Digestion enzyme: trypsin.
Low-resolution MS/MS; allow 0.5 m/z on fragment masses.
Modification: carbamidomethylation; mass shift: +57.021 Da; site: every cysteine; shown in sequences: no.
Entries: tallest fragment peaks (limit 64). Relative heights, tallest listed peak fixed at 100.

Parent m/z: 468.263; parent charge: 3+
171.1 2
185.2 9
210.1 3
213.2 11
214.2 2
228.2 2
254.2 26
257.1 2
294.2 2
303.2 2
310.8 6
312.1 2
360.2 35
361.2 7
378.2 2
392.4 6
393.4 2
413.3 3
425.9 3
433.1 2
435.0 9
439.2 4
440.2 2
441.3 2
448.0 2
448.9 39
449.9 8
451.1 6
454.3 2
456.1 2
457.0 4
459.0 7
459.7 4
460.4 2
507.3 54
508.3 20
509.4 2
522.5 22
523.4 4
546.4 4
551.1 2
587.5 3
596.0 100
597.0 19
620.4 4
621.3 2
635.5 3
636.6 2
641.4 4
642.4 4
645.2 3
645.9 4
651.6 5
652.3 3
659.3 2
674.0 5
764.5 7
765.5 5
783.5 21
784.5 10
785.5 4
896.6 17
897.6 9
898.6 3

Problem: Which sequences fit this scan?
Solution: LVVKPDMLFGQR, very strong

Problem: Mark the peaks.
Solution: y2 = 303.2 | y3 = 360.2 | y4 = 507.3 | y4++ = 254.2 | y5 = 620.4 | y9++ = 546.4 | y10++ = 596.0 | b2 = 213.2 | b6 = 652.3 | b7 = 783.5 | b7++ = 392.4 | b8 = 896.6 | b8++ = 448.9 | b9++ = 522.5 | b3-H2O = 294.2 | a2 = 185.2 | y3 isotope = 361.2 | y4 isotope = 508.3 | b7 isotope = 784.5 | b8 isotope = 897.6

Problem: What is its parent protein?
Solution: ATP citrate synthase (CHLRE_05g241850v5, A0A2K3DSG7), residues 37 to 48.

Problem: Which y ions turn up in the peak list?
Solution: y2, y3, y4, y5, y9 and y10.